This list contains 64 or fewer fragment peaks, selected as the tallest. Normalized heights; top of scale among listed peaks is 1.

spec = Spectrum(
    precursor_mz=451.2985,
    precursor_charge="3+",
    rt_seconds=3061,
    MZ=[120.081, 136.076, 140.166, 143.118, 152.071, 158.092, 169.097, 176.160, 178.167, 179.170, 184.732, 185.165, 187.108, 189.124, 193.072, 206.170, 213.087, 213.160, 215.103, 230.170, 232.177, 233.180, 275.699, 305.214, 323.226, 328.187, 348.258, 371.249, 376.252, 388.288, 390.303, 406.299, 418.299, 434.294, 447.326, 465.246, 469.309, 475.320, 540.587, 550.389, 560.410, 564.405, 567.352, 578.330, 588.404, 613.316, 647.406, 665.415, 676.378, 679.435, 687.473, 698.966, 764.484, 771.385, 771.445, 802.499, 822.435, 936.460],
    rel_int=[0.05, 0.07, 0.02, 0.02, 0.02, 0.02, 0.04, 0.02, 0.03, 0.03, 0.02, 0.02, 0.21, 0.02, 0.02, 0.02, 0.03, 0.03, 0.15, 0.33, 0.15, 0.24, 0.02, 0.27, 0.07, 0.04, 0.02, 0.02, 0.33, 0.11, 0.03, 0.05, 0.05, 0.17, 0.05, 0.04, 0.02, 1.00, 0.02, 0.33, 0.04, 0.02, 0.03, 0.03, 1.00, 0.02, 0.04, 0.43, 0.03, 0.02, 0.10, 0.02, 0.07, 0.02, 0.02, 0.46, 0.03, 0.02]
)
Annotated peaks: b2 at 475.320, b3 at 588.404, b5 at 802.499, y3 at 665.415, y2 at 550.389, b1 at 376.252, intact tag at 305.214, int(VD-CO) at 187.108, y1-NH3 at 434.294, int(VD) at 215.103, b4 at 687.473, y4 at 764.484, a2 at 447.326, int(IVD) at 328.187, y3-H2O at 647.406, a3 at 560.410, int(VI) at 213.160, int(VI-CO) at 185.165, a1 at 348.258, y2 2+ at 275.699
Best match: [+304.2071]-AVIVDVK[+304.2071]
Certainty: very likely
Lower-ranked matches: -
Elemental formula: C50[13C]14H112N10[15N]4O16
Precursor mass error: +0.4 ppm
Explained intensity: 73%
Source protein: Zinc finger ZZ-type and EF-hand domain-containing protein 1 (Zzef1, Q5SSH7)
Species: Mus musculus
Stretches of unproven order: V6-K7

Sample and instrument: In terms of species, the sample is from Mus musculus. Protease for the digest: trypsin. Ions fragmented via HCD.